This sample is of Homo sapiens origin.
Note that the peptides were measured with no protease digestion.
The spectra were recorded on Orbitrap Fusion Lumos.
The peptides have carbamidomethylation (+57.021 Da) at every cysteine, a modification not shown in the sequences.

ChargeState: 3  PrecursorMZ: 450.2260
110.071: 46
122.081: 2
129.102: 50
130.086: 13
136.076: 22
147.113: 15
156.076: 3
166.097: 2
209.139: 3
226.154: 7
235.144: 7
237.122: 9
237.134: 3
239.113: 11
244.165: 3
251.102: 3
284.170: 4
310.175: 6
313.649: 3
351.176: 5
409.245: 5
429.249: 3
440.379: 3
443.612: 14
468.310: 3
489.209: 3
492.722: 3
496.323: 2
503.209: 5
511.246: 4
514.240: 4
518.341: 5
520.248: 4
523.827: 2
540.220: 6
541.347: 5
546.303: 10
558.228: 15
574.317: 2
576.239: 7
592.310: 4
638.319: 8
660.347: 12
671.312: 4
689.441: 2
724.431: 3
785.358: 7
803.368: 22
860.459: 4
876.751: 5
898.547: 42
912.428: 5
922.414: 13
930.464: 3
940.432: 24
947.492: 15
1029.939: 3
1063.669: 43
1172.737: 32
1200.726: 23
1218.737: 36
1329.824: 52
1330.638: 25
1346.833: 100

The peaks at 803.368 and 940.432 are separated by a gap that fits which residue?
Peak-to-peak difference 137.064; matches histidine (H), residue mass 137.059.

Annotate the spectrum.
110.07	imm. H
129.10	y1-H2O
130.09	y1-NH3
136.08	imm. Y
147.11	y1
239.11	b2
310.18	y2
351.18	int. NHV
409.25	y3
489.21	b4
511.25	b9-H2O 2+
514.24	int. NHVY
520.25	b9 2+
546.30	y4
558.23	b5-H2O
576.24	b5
660.35	y5
671.31	b6-H2O
785.36	b7-H2O
803.37	b7
860.46	y7
912.43	a8
922.41	b8-H2O
930.46	y8-NH3
940.43	b8
947.49	y8

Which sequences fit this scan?
- HTYSSLNHVYK, probability 99%

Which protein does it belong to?
FAST kinase domain-containing protein 2, mitochondrial (FASTKD2, Q9NYY8), residues 461 to 471.

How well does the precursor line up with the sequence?
Compared with the calculated m/z (450.2263), the error amounts to -0.7 ppm.

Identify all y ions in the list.
y1, y2, y3, y4, y5, y7 and y8.